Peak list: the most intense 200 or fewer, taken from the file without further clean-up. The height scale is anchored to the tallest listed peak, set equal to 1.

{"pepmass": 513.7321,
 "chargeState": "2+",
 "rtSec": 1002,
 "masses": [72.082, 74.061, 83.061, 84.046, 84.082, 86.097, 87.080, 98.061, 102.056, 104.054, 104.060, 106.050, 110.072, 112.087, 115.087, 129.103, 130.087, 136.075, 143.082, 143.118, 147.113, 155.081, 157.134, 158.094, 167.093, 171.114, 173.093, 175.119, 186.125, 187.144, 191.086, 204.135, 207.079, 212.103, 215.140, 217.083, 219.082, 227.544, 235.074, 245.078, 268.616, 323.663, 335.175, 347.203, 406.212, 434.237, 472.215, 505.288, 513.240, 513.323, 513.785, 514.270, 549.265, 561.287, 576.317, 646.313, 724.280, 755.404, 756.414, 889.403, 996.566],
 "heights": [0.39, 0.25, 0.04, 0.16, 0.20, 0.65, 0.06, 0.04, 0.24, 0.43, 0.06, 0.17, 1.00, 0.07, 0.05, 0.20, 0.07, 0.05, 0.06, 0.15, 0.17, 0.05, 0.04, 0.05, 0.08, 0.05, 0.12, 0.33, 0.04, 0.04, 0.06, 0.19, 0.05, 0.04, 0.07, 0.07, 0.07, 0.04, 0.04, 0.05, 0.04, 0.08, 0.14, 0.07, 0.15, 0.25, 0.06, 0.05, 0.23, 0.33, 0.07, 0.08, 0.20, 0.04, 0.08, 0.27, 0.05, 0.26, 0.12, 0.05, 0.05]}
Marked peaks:
| m/z | ion |
|---|---|
| 147.113 | y1 +K |
| 204.135 | y2 +G |
| 335.175 | y3 +M |
| 406.212 | y4 +A |
| 576.317 | y6 +AV |
| 235.074 | b2 +M(+15.99)S |
| 129.103 | y1-H2O |
| 130.087 | y1-NH3 |
| 186.125 | y2-H2O |
| 207.079 | a2 |
| 72.082 | V immonium |
| 74.061 | T immonium |
| 84.082 | K-NH3 immonium |
| 104.054 | M immonium |
Best candidate: M(+15.99)SDTAVAMGK
Reliability: high
PTMs: oxidation on M1 | Calculated monoisotopic mass: 1025.4522 Da | Bond coverage: 6 of 9 | Observed mass: 1025.450 Da

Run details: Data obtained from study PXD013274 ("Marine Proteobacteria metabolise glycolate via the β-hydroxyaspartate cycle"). Biological source: Paracoccus denitrificans PD1222. Sample details: strain: PD1222; material: cells; time: mid-exponential phase; extract: SDS lysate, tryptic peptides (SP3). The protease here was trypsin. Instrument of acquisition: Q Exactive.